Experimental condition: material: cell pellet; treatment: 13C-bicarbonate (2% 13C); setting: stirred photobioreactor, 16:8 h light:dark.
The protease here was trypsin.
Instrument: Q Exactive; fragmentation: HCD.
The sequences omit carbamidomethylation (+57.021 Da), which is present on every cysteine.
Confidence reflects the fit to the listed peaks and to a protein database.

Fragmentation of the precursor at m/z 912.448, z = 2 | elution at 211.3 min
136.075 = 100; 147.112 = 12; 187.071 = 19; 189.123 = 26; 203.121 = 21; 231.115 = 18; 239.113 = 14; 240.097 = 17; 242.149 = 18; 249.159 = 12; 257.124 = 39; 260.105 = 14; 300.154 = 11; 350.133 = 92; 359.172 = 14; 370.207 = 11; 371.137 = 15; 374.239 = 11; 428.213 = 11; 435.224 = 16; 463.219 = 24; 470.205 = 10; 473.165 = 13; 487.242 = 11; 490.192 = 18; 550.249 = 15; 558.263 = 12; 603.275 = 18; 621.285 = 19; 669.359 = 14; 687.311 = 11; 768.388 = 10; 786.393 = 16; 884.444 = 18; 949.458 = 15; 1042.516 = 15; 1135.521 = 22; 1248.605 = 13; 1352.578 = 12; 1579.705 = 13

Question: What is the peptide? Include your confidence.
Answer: GEYLSASQLDALQQMVA
ID confidence: 99%

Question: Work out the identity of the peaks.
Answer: 189.123 y2; 187.071 b2; 350.133 b3; 463.219 b4; 550.249 b5; 621.285 b6; 949.458 b9; 1135.521 b11; 1248.605 b12; 603.275 b6-H2O; 435.224 a4; 203.121 int MV-CO; 231.115 int MV; 242.149 int QL; 257.124 int QQ; 260.105 int QM; 300.154 int LDA; 359.172 int QMV; 370.207 int LQQ; 428.213 int QLDA; 136.075 imm(Y)

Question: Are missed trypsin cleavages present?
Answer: Zero missed sites.

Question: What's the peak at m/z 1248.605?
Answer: The identity of the m/z 1248.605 peak is b12: the first 12 residues (GEYLSASQLDAL), charge 1+.

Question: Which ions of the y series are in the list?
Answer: y2.